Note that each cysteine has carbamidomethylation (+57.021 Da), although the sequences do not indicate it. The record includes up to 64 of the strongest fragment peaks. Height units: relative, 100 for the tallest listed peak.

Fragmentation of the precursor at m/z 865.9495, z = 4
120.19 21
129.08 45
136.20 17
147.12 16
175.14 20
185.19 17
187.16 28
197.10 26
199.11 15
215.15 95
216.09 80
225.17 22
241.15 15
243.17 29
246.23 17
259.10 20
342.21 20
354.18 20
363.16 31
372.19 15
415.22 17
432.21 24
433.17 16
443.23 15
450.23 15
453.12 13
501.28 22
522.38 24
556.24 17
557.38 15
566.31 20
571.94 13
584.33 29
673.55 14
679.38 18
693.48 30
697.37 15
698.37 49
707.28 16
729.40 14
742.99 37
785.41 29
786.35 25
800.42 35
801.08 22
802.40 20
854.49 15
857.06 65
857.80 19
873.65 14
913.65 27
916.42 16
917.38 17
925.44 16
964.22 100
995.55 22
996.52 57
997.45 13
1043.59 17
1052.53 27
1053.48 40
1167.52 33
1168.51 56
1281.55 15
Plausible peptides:
- ELEETIKPYNM[Oxidation]GITLLDVNFQAARPPEEVK, 0.99
Modifications: oxidation on M11
Elemental formula: C154H246N38O50S
Share of listed intensity explained: 49%
Precursor neutral mass: 3459.769 Da
Order taken from the database: E1-L2, T5-K7, P8-I13, D17-V18, N19-Q21, P25-E28
Marked peaks:
immonium F 120.19
y1-H2O 129.08
immonium Y 136.20
y1 147.12
a2 215.15
b2-H2O 225.17
b2 243.17
y2 246.23
b3-H2O 354.18
b3 372.19
b4 501.28
y15(3+) 571.94
y5-NH3 or b5-H2O 584.33
y12(2+) 693.48
b6-H2O 697.37
y6 698.37
y13(2+) or y20-H2O(3+) 742.99
y14(2+) 800.42
y7 854.49
y15(2+) 857.06
y23(3+) 873.65
y16(2+) 913.65
y8 925.44
y17(2+) 964.22
y9 996.52
y9+i 997.45

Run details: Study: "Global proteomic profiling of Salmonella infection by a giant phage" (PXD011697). The sample material stems from Salmonella phage SPN3US. Sample details: material: cells; medium: M9CA medium with glucose. The proteins were cleaved with trypsin. Spectra were acquired on Orbitrap Fusion Lumos. Fragment masses are of low resolution, good to about 0.5 m/z.